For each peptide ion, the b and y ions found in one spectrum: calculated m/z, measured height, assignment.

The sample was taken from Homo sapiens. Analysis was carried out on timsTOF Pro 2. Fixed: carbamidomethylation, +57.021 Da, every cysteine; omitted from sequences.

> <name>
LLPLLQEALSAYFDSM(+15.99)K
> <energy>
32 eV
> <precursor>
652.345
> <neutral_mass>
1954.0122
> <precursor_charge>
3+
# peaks
322.141 Th, 52 (y5++)
324.228 Th, 22 (b3)
381.180 Th, 34 (y3)
403.673 Th, 43 (y6++)
437.312 Th, 54 (b4)
482.708 Th, 58 (y8++)
496.207 Th, 24 (y4)
643.276 Th, 66 (y5)
678.455 Th, 28 (b6)
806.339 Th, 100 (y6)
807.497 Th, 63 (b7)
864.929 Th, 29 (y15++)
877.376 Th, 50 (y7)
878.535 Th, 37 (b8)
964.408 Th, 52 (y8)
1077.492 Th, 12 (y9)
1148.529 Th, 12 (y10)
END

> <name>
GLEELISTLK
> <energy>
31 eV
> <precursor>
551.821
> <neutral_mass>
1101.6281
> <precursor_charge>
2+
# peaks
260.197 Th, 35 (y2)
300.155 Th, 49 (b3)
361.245 Th, 27 (y3)
448.277 Th, 100 (y4)
542.282 Th, 23 (b5)
561.361 Th, 74 (y5)
655.366 Th, 39 (b6)
674.445 Th, 86 (y6)
742.398 Th, 22 (b7)
803.487 Th, 50 (y7)
932.530 Th, 65 (y8)
END

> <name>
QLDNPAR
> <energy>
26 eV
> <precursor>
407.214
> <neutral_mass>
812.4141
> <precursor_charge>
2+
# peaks
246.156 Th, 25 (y2)
343.209 Th, 95 (y3)
357.177 Th, 40 (b3)
457.252 Th, 45 (y4)
572.279 Th, 100 (y5)
685.363 Th, 44 (y6)
END

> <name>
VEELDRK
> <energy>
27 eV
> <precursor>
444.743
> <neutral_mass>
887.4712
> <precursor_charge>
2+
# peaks
229.118 Th, 61 (b2)
303.214 Th, 26 (y2)
358.161 Th, 29 (b3)
418.241 Th, 33 (y3)
531.325 Th, 65 (y4)
660.367 Th, 100 (y5)
789.410 Th, 92 (y6)
END

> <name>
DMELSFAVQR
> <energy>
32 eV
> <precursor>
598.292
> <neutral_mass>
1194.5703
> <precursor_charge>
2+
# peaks
247.075 Th, 27 (b2)
376.117 Th, 50 (b3)
402.246 Th, 59 (y3)
473.283 Th, 58 (y4)
489.201 Th, 30 (b4)
620.352 Th, 70 (y5)
707.383 Th, 51 (y6)
820.468 Th, 100 (y7)
949.510 Th, 19 (y8)
END

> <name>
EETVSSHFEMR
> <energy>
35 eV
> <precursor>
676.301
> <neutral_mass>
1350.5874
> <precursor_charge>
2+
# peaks
259.092 Th, 60 (b2)
306.159 Th, 47 (y2)
360.140 Th, 55 (b3)
435.202 Th, 56 (y3)
459.209 Th, 92 (b4)
582.270 Th, 33 (y4)
633.273 Th, 49 (b6)
719.329 Th, 70 (y5)
770.332 Th, 14 (b7)
806.361 Th, 100 (y6)
893.393 Th, 70 (y7)
992.462 Th, 32 (y8)
1046.443 Th, 33 (b9)
1093.510 Th, 64 (y9)
END

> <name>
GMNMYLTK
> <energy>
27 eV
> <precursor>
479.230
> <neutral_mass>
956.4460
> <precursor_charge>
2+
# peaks
248.160 Th, 15 (y2)
303.112 Th, 21 (b3)
361.245 Th, 23 (y3)
434.153 Th, 13 (b4)
524.308 Th, 74 (y4)
655.348 Th, 25 (y5)
710.300 Th, 4 (b6)
769.391 Th, 100 (y6)
END

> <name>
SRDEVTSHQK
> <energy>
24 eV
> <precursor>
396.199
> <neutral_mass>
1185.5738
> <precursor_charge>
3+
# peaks
244.609 Th, 55 (b4++)
275.171 Th, 39 (y2)
359.167 Th, 9 (b3)
412.230 Th, 33 (y3)
456.712 Th, 25 (b8++)
488.210 Th, 100 (b4)
499.262 Th, 38 (y4)
520.741 Th, 20 (b9++)
550.278 Th, 9 (y9++)
587.278 Th, 59 (b5)
600.310 Th, 48 (y5)
688.326 Th, 21 (b6)
699.378 Th, 71 (y6)
775.358 Th, 37 (b7)
END

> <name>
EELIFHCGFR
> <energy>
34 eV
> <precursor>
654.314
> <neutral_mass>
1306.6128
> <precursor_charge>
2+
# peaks
259.092 Th, 63 (b2)
322.187 Th, 16 (y2)
372.177 Th, 75 (b3)
379.209 Th, 26 (y3)
485.261 Th, 8 (b4)
539.240 Th, 79 (y4)
632.329 Th, 37 (b5)
676.298 Th, 41 (y5)
769.388 Th, 6 (b6)
823.367 Th, 100 (y6)
936.451 Th, 31 (y7)
1049.535 Th, 15 (y8)
1178.578 Th, 28 (y9)
END